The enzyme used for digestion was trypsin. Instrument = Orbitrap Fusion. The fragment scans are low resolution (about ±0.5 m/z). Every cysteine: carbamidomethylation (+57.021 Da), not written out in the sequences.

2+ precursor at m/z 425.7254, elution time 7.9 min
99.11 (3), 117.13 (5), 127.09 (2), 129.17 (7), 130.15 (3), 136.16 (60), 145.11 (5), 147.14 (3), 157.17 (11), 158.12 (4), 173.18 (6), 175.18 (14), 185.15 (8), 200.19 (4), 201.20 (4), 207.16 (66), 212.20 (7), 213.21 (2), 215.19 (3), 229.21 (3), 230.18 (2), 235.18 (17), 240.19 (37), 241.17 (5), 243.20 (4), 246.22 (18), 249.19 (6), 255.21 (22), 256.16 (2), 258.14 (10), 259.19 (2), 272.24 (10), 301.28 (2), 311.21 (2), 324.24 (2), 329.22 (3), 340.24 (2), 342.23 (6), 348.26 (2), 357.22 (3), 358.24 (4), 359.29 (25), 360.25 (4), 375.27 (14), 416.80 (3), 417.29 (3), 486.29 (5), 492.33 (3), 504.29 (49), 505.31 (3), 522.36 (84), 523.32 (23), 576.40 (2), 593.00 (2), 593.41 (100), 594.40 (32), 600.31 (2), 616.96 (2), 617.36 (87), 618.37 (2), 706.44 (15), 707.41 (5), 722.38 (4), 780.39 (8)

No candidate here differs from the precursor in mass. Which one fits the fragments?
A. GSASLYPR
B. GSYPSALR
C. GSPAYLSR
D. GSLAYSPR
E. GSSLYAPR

Answer: D, GSLAYSPR.

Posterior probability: 0.99
Marked peaks: y5 (593.41), y4 (522.36), imm Y (136.16), b3-H2O (240.19), y5 13C (594.40), y3 (359.29), y4 13C (523.32), y2-NH3 (255.21), y6 (706.44), y1 (175.18), y1-H2O (157.17), b3 (258.14), y2 (272.24), y3-NH3 (342.23), b2 (145.11), a2 (117.13), y6 13C (707.41), y3 13C (360.25), b4 (329.22), b5 (492.33), y5-NH3 (576.40), a4 (301.28), b2-H2O (127.09), b4-H2O (311.21)